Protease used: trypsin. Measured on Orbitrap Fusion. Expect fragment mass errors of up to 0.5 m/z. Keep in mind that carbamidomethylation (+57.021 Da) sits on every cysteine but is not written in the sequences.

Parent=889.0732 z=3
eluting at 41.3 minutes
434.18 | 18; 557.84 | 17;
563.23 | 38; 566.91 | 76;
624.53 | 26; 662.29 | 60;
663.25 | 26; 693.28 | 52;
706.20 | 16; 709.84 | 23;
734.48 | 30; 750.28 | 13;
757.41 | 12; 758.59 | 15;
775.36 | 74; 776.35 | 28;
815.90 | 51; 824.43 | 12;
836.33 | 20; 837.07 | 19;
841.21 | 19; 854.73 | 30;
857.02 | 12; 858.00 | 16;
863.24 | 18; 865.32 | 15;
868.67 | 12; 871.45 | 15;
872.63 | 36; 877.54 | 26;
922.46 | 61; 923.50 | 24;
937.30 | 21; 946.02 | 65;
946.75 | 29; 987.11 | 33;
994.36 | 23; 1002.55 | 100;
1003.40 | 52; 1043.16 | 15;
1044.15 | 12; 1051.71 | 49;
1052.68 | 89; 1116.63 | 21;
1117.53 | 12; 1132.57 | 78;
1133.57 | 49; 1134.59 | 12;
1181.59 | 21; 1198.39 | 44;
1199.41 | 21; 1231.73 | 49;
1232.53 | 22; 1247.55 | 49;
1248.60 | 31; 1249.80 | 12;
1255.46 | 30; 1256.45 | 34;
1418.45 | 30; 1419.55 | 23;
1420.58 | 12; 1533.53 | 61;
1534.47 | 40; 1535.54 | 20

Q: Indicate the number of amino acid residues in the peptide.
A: Residue count: 24.

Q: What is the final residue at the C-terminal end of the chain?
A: It is lysine (K).

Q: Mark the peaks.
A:
434.18 → y4
563.23 → y5
662.29 → y6
775.36 → y7
922.46 → y8
1132.57 → y10
566.91 → y10(2+)
1247.55 → y11
624.53 → y11(2+)
706.20 → y12(2+)
734.48 → y13(2+)
836.33 → y15(2+)
987.11 → y18(2+)
1052.68 → y19(2+)
693.28 → b6
750.28 → b7
865.32 → b8
994.36 → b9
1198.39 → b11
1255.46 → b12
1418.45 → b13
709.84 → b13(2+)
1533.53 → b14
815.90 → b15(2+)
872.63 → b16(2+)
946.02 → b17(2+)
1002.55 → b18(2+)
1116.63 → b20(2+)
1231.73 → b22(2+)
757.41 → y7-H2O
1043.16 → b19-H2O(2+)
663.25 → y6 13C
776.35 → y7 13C
923.50 → y8 13C
1133.57 → y10 13C
1199.41 → b11 13C
1248.60 → y11 13C
1419.55 → b13 13C
1534.47 → b14 13C

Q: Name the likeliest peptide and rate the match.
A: IADDFMGDEGFGYDPLFIVEETGK
Chance of being right: 99%
Alternatives: -

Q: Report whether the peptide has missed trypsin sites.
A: The peptide contains none.

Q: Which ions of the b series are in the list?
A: b6, b7, b8, b9, b11, b12, b13, b14, b15, b16, b17, b18, b20 and b22.

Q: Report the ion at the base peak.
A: The annotation at m/z 1002.55 is b18(2+), which stands for the first 18 residues (IADDFMGDEGFGYDPLFI), charge 2+.